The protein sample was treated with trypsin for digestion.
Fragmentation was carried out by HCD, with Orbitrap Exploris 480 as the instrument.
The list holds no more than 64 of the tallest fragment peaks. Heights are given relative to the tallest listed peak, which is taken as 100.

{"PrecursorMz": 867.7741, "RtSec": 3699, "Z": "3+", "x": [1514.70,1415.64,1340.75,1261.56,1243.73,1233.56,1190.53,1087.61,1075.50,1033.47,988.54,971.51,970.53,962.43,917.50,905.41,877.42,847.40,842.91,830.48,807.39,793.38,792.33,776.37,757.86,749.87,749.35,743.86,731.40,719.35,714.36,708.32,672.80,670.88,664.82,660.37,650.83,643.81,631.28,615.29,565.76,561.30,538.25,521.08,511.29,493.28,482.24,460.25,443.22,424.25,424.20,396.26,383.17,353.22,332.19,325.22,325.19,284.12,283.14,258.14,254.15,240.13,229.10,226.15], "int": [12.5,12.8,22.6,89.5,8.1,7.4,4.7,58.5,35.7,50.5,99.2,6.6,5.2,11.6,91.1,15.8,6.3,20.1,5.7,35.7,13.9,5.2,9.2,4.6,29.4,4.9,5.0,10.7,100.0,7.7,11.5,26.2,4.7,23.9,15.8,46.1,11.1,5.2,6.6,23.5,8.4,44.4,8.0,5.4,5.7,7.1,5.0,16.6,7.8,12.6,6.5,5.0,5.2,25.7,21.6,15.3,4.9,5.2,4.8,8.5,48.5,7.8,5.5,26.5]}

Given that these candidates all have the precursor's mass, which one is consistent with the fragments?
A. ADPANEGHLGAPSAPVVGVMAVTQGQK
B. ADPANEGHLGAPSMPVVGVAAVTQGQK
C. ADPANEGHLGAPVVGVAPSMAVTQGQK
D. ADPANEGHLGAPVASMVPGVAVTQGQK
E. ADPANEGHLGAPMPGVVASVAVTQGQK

Candidate E, ADPANEGHLGAPMPGVVASVAVTQGQK.

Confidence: firm, 99%
Ion assignments:
  229.10 int(PM)
  254.15 int(PGV)
  258.14 y2-17
  283.14 int(PAN)
  284.12 b3
  332.19 y3
  353.22 int(PGVV)
  383.17 int(PMPG)
  424.25 int(PGVVA)
  443.22 y4-17
  460.25 y4
  482.24 int(PMPGV)
  511.29 int(PGVVAS)
  561.30 y5
  565.76 b12^2
  631.28 b13^2
  660.37 y6
  670.88 y14^2
  708.32 b15^2
  731.40 y7
  749.35 b16-17^2
  757.86 b16^2
  792.33 b8
  807.39 b17^2
  830.48 y8
  842.91 b18^2
  877.42 b19-18^2
  905.41 b9
  917.50 y9
  962.43 b10
  970.53 y10-18
  971.51 y10-17
  988.54 y10
  1033.47 b11
  1087.61 y11
  1233.56 a13
  1261.56 b13
  1340.75 y14
  1415.64 b15
  1514.70 b16